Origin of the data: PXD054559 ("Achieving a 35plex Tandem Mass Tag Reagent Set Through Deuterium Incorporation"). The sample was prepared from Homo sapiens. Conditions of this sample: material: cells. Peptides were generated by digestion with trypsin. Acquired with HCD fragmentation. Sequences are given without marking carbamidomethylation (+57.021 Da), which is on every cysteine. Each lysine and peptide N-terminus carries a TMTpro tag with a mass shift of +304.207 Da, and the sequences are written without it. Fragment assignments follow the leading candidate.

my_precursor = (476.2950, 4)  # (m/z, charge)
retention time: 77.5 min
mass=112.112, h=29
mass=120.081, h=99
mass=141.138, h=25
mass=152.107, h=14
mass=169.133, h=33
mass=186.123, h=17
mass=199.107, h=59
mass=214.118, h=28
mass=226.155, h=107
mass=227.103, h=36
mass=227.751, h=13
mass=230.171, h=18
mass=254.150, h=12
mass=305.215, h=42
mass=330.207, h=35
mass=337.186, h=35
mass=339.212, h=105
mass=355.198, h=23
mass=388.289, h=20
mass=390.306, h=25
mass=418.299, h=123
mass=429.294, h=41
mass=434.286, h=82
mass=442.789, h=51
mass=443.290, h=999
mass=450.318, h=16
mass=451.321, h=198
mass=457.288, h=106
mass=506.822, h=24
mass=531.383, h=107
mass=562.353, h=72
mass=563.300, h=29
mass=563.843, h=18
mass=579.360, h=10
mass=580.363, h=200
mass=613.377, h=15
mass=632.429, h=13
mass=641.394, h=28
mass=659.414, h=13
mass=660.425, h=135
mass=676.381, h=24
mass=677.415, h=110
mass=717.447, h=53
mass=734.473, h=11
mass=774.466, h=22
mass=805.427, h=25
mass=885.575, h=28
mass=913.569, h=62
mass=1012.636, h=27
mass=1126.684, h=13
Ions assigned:
* 451.32 = y1
* 580.36 = y2
* 677.42 = y3
* 339.21 = y3++
* 418.30 = b1
* 531.38 = b2
* 660.43 = b3
* 717.45 = b4
* 913.57 = b6
* 1012.64 = b7
* 1126.68 = b8
* 562.35 = y2-H2O
* 330.21 = y3-H2O++
* 390.31 = a1
* 632.43 = a3
* 885.58 = a6
* 186.12 = internal-VN-CO
* 199.11 = internal-PE-CO
* 214.12 = internal-VN
* 227.10 = internal-PE
* 254.15 = internal-GT(-h2o)I
* 305.22 = cleaved tag
Best match: LLEGT(-h2o)IVNVPEK
Probability correct: 0.90
Mods: dehydration on T5; Formula: C75[13C]14H150N16[15N]4O24; Backbone bonds with an ion: 10 of 11; Protein: ATP-dependent clpX-like chaperone, mitochondrial (CLPX, O76031); Location: 387-398